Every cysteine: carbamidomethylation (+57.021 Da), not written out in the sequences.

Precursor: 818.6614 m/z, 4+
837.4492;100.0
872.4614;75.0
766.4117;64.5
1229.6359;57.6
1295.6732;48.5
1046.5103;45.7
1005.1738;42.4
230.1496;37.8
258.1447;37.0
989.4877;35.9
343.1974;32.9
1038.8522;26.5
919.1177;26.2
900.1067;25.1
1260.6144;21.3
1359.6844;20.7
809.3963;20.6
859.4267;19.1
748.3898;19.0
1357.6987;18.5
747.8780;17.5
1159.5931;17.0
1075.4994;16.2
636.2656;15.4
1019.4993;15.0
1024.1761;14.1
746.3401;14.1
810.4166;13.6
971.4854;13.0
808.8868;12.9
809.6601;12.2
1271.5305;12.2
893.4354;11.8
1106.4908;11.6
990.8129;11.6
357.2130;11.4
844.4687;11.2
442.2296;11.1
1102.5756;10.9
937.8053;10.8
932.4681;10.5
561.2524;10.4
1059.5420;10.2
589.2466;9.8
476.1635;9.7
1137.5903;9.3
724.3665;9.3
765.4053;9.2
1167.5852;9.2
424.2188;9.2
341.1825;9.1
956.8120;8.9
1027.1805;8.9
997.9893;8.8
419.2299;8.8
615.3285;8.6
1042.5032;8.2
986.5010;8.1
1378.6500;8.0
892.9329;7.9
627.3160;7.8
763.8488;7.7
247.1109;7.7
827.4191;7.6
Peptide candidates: no confident match

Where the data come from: Cleaved with trypsin. Note that the data were acquired on Q Exactive with HCD fragmentation.